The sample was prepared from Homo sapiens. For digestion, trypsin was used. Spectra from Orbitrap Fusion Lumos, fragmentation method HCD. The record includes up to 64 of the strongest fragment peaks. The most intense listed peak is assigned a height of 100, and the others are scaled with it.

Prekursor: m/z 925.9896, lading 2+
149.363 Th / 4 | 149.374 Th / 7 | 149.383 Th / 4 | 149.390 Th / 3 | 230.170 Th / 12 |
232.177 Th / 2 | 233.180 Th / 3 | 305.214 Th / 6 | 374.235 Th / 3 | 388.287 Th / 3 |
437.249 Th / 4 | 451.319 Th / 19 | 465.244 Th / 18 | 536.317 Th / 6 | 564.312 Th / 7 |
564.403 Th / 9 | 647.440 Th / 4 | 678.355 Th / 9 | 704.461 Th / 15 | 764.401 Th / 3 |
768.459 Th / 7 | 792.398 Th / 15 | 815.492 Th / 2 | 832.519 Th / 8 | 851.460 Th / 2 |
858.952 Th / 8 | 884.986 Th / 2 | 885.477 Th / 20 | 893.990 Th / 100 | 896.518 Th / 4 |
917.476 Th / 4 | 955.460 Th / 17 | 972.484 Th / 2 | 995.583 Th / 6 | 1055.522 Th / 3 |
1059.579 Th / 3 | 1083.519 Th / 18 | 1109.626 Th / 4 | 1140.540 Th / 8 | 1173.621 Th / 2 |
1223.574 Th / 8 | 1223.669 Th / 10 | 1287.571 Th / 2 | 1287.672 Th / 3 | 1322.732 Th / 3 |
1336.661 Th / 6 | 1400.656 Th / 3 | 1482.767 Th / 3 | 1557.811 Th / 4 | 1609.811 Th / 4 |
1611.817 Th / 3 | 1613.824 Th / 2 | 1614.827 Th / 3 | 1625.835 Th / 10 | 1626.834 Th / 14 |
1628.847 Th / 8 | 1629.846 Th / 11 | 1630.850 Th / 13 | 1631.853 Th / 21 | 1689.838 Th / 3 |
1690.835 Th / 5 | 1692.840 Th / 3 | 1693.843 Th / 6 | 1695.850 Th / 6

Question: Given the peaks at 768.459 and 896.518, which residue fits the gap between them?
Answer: With a residue mass of 128.059, glutamine (Q) matches the gap of 128.059.

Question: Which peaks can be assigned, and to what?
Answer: 451.319 [y1]; 564.403 [y2]; 768.459 [y4]; 896.518 [y5]; 1059.579 [y6]; 1173.621 [y7]; 1287.672 [y8]; 465.244 [b1]; 564.312 [b2]; 678.355 [b3]; 792.398 [b4]; 955.460 [b5]; 1083.519 [b6]; 1140.540 [b7]; 1287.571 [b8]; 1400.656 [b9]; 647.440 [y3-CH4SO]; 704.461 [y4-CH4SO]; 832.519 [y5-CH4SO]; 995.583 [y6-CH4SO]; 1109.626 [y7-CH4SO]; 1223.669 [y8-CH4SO]; 1322.732 [y9-CH4SO]; 1223.574 [b8-CH4SO]; 1336.661 [b9-CH4SO]; 437.249 [a1]; 536.317 [a2]; 764.401 [a4]; 1055.522 [a6]; 893.990 [parent-CH4SO++]; 917.476 [parent-NH3++]; 305.214 [cleaved tag]

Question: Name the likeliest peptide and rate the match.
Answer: [TMTpro]-C[Carbamidomethyl]VNNYQGM[Oxidation]LK[TMTpro]
Confidence in the match: secure, 99%

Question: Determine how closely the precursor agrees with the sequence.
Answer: A theoretical m/z of 925.9911 puts the error at -1.6 ppm.